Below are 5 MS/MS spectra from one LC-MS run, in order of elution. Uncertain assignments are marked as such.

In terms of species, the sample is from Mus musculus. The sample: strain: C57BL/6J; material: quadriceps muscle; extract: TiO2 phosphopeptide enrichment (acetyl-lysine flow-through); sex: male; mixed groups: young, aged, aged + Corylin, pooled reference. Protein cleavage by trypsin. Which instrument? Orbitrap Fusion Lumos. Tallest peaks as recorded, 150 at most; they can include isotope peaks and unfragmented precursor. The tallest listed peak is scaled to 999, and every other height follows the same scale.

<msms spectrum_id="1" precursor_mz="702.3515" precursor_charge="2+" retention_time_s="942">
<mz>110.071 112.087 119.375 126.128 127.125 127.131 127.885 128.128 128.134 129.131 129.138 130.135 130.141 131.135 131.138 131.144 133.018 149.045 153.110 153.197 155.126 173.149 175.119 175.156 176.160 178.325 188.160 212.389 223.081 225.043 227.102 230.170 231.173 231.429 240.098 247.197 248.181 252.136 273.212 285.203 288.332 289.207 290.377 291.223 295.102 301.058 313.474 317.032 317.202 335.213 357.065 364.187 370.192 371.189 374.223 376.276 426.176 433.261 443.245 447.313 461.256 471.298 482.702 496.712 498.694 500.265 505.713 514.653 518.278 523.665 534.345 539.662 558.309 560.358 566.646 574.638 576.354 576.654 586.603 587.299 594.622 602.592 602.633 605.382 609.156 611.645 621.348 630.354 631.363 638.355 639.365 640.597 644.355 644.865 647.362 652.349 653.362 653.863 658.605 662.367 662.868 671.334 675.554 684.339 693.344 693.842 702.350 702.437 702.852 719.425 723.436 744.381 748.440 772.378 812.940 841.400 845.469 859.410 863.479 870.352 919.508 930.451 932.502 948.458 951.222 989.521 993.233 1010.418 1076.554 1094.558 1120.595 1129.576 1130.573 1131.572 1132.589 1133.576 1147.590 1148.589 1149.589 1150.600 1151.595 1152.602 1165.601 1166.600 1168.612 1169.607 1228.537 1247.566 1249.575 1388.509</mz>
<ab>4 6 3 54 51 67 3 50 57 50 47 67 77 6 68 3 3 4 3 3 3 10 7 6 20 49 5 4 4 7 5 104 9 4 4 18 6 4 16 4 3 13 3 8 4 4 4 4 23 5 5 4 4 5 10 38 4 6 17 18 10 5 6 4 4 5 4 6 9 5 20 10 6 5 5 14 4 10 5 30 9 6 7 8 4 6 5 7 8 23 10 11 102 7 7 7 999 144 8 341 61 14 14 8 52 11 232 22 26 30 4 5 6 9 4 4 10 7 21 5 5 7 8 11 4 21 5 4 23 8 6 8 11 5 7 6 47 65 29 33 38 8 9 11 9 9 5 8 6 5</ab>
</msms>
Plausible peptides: {"[+229.1629]-SGS[+79.9663]GSGGASAK[+229.1629]": 0.90, "[+229.1629]-SGSGS[+79.9663]GGASAK[+229.1629]": 0.05}
Too few site-determining ions to place the modification firmly.
Order not shown by the fragments: G4-S5
Marked peaks (first sequence):
126.128 → reporter
127.125 → reporter
127.131 → reporter
128.128 → reporter
128.134 → reporter
129.131 → reporter
129.138 → reporter
130.135 → reporter
130.141 → reporter
131.135 → reporter
131.138 → reporter
131.144 → reporter
230.170 → tag ion
231.173 → tag ion iso1
289.207 → a_1
317.202 → b_1
374.223 → b_2
376.276 → y_1
443.245 → b_3-H3PO4
447.313 → y_2
500.265 → b_4-H3PO4
534.345 → y_3
587.299 → b_5-H3PO4
605.382 → y_4
653.362 → precursor-H3PO4²⁺
653.863 → precursor-H3PO4²⁺ iso1
693.344 → precursor-H2O²⁺
693.842 → precursor-H2O²⁺ iso1
702.350 → precursor²⁺
702.852 → precursor²⁺ iso1
719.425 → y_6
772.378 → b_8-H3PO4
845.469 → y_8-H2O
859.410 → b_9-H3PO4
863.479 → y_8
870.352 → b_8
930.451 → b_10-H3PO4
932.502 → y_9-H3PO4
989.521 → y_10-H3PO4
1010.418 → b_10-H2O

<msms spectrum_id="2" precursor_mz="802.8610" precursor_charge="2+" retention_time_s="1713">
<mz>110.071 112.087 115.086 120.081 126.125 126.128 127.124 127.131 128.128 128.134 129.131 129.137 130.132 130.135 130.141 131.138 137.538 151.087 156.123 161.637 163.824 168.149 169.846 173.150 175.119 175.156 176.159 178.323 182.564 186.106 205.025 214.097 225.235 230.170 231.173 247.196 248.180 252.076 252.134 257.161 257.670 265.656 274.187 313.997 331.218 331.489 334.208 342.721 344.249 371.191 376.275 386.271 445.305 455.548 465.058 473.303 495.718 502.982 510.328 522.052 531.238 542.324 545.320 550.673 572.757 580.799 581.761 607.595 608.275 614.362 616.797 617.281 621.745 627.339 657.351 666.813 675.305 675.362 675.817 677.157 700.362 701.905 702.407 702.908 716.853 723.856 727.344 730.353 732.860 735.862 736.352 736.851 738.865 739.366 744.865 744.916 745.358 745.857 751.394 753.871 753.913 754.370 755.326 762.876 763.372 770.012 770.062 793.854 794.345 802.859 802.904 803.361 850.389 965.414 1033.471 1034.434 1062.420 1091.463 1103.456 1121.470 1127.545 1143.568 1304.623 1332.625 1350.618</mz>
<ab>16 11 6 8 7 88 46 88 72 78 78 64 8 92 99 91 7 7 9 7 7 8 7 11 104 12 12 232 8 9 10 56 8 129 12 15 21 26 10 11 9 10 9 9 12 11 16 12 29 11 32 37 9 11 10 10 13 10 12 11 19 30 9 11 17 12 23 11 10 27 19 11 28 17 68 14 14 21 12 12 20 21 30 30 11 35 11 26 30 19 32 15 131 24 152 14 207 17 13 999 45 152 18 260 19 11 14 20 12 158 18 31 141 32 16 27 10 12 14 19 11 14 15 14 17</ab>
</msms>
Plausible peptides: {"[+229.1629]-RSS[+79.9663]DSC[+45.9877]PATAVR": 0.70, "[+229.1629]-RS[+79.9663]SDSC[+45.9877]PATAVR": 0.30}
Too few site-determining ions to place the modification firmly.
Marked peaks (first sequence):
112.087 → Imm-R-NH3
126.125 → reporter
126.128 → reporter
127.124 → reporter
127.131 → reporter
128.128 → reporter
128.134 → reporter
129.131 → reporter
129.137 → reporter
130.132 → reporter
130.135 → reporter
130.141 → reporter
131.138 → reporter
175.119 → y_1
230.170 → tag ion
231.173 → tag ion iso1
257.161 → y_2-NH3
274.187 → y_2
386.271 → b_1
445.305 → a_2
473.303 → b_2
495.718 → b_7-H3PO4²⁺
531.238 → b_8-H3PO4²⁺
542.324 → b_3-H3PO4
581.761 → b_9-H3PO4²⁺
614.362 → y_6
617.281 → b_10-H3PO4²⁺
621.745 → b_9-H2O²⁺
657.351 → b_4-H3PO4
666.813 → b_11-H3PO4²⁺
753.871 → precursor-H3PO4²⁺
754.370 → precursor-H3PO4²⁺ iso1
755.326 → b_4
793.854 → precursor-H2O²⁺
794.345 → precursor-NH3²⁺
802.859 → precursor²⁺
803.361 → precursor²⁺ iso1
850.389 → y_8
965.414 → y_9
1034.434 → y_10-H3PO4
1121.470 → y_11-H3PO4
1332.625 → b_11-H3PO4

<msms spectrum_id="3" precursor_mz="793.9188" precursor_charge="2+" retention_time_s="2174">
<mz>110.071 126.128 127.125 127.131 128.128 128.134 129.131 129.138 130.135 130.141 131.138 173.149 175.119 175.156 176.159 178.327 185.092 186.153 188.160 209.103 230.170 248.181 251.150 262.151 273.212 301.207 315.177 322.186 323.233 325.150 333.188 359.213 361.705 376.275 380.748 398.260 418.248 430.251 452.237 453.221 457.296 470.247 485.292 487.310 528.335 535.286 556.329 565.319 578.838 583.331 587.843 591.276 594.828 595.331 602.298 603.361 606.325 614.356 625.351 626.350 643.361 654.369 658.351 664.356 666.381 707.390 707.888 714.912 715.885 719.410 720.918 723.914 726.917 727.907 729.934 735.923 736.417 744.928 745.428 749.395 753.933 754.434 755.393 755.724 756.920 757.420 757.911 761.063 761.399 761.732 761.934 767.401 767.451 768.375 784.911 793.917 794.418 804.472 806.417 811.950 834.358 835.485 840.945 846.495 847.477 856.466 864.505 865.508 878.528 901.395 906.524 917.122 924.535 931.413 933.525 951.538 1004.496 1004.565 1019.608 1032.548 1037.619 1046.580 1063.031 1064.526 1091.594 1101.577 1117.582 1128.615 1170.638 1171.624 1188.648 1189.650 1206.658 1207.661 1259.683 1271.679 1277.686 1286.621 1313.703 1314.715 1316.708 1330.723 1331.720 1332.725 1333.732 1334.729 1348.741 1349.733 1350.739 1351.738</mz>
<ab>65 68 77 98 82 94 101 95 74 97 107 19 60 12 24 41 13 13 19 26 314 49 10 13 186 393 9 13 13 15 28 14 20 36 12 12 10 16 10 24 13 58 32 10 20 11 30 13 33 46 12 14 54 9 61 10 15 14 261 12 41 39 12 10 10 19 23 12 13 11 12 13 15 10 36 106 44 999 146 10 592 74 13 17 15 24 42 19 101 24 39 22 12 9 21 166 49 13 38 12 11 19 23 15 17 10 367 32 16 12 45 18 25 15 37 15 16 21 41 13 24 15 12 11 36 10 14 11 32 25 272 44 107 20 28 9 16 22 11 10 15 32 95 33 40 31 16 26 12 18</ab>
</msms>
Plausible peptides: {"[+229.1629]-APSAS[+79.9663]PLAIHASR": 0.99}
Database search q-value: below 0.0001
Order not shown by the fragments: none
Marked peaks:
110.071 → Imm-H
126.128 → reporter
127.125 → reporter
127.131 → reporter
128.128 → reporter
128.134 → reporter
129.131 → reporter
129.138 → reporter
130.135 → reporter
130.141 → reporter
131.138 → reporter
175.119 → y_1
185.092 → int PS
209.103 → int HA
230.170 → tag ion
251.150 → int IH
262.151 → y_2
273.212 → a_1
301.207 → b_1
315.177 → y_3-H2O
322.186 → int AIH
333.188 → y_3
398.260 → b_2
452.237 → y_4-H2O
453.221 → y_4-NH3
457.296 → a_3
470.247 → y_4
485.292 → b_3
528.335 → a_4
556.329 → b_4
565.319 → y_5-H2O
578.838 → b_10-H3PO4²⁺
583.331 → y_5
594.828 → y_12-H3PO4²⁺
595.331 → y_12-H3PO4²⁺ iso1
603.361 → int PLAIHA
614.356 → b_11-H3PO4²⁺
625.351 → b_5-H3PO4
626.350 → b_5-H3PO4 iso1
654.369 → y_6
744.928 → precursor-H3PO4²⁺
745.428 → precursor-H3PO4²⁺ iso1
767.451 → y_7
784.911 → precursor-H2O²⁺
793.917 → precursor²⁺
794.418 → precursor²⁺ iso1
835.485 → b_7-H3PO4
846.495 → y_8-H2O
847.477 → y_8-NH3
864.505 → y_8
865.508 → y_8 iso1
906.524 → b_8-H3PO4
933.525 → y_9-H3PO4
1004.496 → b_8
1004.565 → y_10-H3PO4
1019.608 → b_9-H3PO4
1091.594 → y_11-H3PO4
1117.582 → b_9
1188.648 → y_12-H3PO4
1189.650 → y_12-H3PO4 iso1
1286.621 → y_12

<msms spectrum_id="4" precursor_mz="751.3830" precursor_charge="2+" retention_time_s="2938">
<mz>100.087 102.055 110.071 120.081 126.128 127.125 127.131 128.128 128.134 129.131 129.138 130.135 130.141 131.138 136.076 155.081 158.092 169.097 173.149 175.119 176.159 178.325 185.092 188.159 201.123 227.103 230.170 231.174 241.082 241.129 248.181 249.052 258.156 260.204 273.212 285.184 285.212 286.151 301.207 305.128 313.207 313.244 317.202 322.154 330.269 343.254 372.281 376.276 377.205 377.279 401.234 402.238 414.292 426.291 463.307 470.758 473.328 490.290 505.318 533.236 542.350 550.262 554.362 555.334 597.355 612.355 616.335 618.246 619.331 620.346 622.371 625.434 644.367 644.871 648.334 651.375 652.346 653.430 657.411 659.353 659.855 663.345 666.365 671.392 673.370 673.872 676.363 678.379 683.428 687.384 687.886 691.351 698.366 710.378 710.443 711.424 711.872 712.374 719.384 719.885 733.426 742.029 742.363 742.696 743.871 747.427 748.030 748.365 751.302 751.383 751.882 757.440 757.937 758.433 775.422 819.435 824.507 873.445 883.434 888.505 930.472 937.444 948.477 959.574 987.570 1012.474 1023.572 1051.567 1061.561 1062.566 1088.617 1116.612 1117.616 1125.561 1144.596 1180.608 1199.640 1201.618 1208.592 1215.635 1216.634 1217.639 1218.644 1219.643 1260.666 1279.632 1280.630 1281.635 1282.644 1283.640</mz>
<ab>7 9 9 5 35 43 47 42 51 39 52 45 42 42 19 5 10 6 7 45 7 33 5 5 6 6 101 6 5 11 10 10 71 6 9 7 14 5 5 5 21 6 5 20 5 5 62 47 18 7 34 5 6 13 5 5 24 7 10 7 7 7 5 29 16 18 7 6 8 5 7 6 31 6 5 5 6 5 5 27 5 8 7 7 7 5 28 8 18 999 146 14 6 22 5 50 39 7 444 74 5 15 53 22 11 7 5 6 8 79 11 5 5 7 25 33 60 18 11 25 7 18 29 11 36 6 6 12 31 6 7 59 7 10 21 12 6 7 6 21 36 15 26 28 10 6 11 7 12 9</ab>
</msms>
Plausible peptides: {"[+229.1629]-M[+15.9949]IEGVLYEM[+15.9949]R": 0.90}
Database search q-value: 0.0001
Order not shown by the fragments: G4-V5
Marked peaks:
102.055 → Imm-E
126.128 → reporter
127.125 → reporter
127.131 → reporter
128.128 → reporter
128.134 → reporter
129.131 → reporter
129.138 → reporter
130.135 → reporter
130.141 → reporter
131.138 → reporter
136.076 → Imm-Y
158.092 → y_1-NH3
175.119 → y_1
230.170 → tag ion
231.174 → tag ion iso1
258.156 → y_2-CH4SO
305.128 → y_2-NH3
322.154 → y_2
377.205 → b_1
426.291 → b_2-CH4SO
490.290 → b_2
550.262 → y_4-CH4SO
555.334 → b_3-CH4SO
612.355 → b_4-CH4SO
619.331 → b_3
663.345 → y_5-CH4SO
711.424 → b_5-CH4SO
719.384 → precursor-CH4SO²⁺
719.885 → precursor-CH4SO²⁺ iso1
747.427 → a_5
751.383 → precursor²⁺
751.882 → precursor²⁺ iso1
775.422 → b_5
819.435 → y_7-CH4SO
824.507 → b_6-CH4SO
883.434 → y_7
888.505 → b_6
948.477 → y_8-CH4SO
987.570 → b_7-CH4SO
1012.474 → y_8
1023.572 → a_7
1051.567 → b_7
1061.561 → y_9-CH4SO
1062.566 → y_9-CH4SO iso1
1116.612 → b_8-CH4SO
1117.616 → b_8-CH4SO iso1
1125.561 → y_9
1180.608 → b_8

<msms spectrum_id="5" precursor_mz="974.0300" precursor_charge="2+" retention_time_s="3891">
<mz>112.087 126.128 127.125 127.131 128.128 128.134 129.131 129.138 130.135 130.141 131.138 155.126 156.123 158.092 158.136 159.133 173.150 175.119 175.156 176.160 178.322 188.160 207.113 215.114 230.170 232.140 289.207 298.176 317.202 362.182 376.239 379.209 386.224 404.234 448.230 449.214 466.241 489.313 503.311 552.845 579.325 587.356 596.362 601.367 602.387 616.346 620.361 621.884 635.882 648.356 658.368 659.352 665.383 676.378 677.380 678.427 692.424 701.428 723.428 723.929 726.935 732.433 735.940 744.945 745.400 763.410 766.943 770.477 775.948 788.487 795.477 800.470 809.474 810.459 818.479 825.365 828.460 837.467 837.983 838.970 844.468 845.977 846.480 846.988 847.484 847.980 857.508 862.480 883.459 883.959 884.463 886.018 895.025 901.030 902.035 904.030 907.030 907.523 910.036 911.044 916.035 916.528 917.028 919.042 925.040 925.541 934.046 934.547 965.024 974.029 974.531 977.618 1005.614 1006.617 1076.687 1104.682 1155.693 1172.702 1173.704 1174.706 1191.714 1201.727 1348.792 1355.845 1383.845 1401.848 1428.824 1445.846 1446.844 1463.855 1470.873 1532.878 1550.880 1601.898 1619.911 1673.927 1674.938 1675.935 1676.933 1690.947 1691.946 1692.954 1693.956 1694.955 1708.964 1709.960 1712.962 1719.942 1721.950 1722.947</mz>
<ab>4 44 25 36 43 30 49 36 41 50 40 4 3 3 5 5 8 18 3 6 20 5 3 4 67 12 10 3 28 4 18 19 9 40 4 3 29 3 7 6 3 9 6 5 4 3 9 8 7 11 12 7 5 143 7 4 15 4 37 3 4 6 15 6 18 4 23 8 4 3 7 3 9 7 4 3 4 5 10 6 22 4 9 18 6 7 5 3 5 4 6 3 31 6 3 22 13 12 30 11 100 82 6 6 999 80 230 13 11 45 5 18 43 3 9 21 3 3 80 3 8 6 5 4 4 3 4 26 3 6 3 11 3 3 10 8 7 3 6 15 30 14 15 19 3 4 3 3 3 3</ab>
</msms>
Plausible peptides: {"[+229.1629]-SSPFK[+229.1629]VS[+79.9663]PLSFGR": 0.99}
Order not shown by the fragments: P3-F4
Marked peaks:
112.087 → Imm-R-NH3
126.128 → reporter
127.125 → reporter
127.131 → reporter
128.128 → reporter
128.134 → reporter
129.131 → reporter
129.138 → reporter
130.135 → reporter
130.141 → reporter
131.138 → reporter
158.092 → y_1-NH3
175.119 → y_1
215.114 → y_2-NH3
230.170 → tag ion
232.140 → y_2
289.207 → a_1
298.176 → int PLS
317.202 → b_1
362.182 → y_3-NH3
376.239 → a_2
379.209 → y_3
386.224 → b_2-H2O
404.234 → b_2
448.230 → y_4-H2O
449.214 → y_4-NH3
466.241 → y_4
552.845 → b_6²⁺
579.325 → y_5
587.356 → b_7-H3PO4²⁺
601.367 → y_9-H3PO4²⁺
602.387 → int PFK[+229.1629]
620.361 → a_4
635.882 → b_8-H3PO4²⁺
648.356 → b_4
658.368 → y_6-H2O
659.352 → y_6-NH3
676.378 → y_6
677.380 → y_6 iso1
692.424 → b_9-H3PO4²⁺
723.428 → y_11-H3PO4²⁺
723.929 → y_11-H3PO4²⁺ iso1
735.940 → b_10-H3PO4²⁺
745.400 → y_7-H3PO4
763.410 → y_11-H2O²⁺
766.943 → y_12-H3PO4²⁺
809.474 → b_11-H3PO4²⁺
825.365 → y_7-H2O
837.983 → b_12-H3PO4²⁺
844.468 → y_8-H3PO4
925.040 → precursor-H3PO4²⁺
925.541 → precursor-H3PO4²⁺ iso1
965.024 → precursor-H2O²⁺
974.029 → precursor²⁺
974.531 → precursor²⁺ iso1
977.618 → a_5
1005.614 → b_5
1006.617 → b_5 iso1
1076.687 → a_6
1104.682 → b_6
1173.704 → b_7-H3PO4
1174.706 → b_7-H3PO4 iso1
1201.727 → y_9-H3PO4
1348.792 → y_10-H3PO4
1383.845 → b_9-H3PO4
1445.846 → y_11-H3PO4
1446.844 → y_11-H3PO4 iso1
1470.873 → b_10-H3PO4
1532.878 → y_12-H3PO4